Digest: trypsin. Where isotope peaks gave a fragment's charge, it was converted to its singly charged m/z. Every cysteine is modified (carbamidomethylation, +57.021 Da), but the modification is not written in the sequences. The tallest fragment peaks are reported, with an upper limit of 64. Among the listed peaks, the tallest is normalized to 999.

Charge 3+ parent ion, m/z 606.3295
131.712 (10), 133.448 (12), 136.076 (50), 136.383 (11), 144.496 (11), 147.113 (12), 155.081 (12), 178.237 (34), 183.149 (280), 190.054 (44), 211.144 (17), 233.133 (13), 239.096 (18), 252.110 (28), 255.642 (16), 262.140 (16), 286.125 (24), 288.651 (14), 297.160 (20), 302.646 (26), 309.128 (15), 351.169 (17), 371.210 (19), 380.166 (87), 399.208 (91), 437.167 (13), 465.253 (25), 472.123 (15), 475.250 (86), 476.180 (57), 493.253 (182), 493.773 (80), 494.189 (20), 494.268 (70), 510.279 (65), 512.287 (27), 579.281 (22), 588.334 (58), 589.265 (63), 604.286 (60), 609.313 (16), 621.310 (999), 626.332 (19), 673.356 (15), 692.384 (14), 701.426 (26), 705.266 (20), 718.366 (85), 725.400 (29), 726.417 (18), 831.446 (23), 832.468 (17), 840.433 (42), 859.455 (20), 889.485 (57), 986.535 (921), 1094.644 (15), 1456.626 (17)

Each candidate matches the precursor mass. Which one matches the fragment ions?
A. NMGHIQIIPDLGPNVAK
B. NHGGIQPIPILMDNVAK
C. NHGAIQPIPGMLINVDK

The peptide is NHGAIQPIPGMLINVDK (C). Series b and y, matched ions: 2 for A, 4 for B and 16 for C.

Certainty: 99%
Identified fragments: y1 147.113 | internal PG 155.081 | internal PI-CO 183.149 | internal PI 211.144 | b2 252.110 | y2 262.140 | internal PGM 286.125 | b6-NH3^2 302.646 | b3 309.128 | b7-NH3^2 351.169 | b4 380.166 | internal IPGM 399.208 | y4 475.250 | b5 493.253 | y9^2 493.773 | internal PGMLI 512.287 | y5 588.334 | b6-NH3 604.286 | b6 621.310 | internal PGMLIN 626.332 | y6 701.426 | b7 718.366 | b8 831.446 | y7 832.468 | y8 889.485 | y9 986.535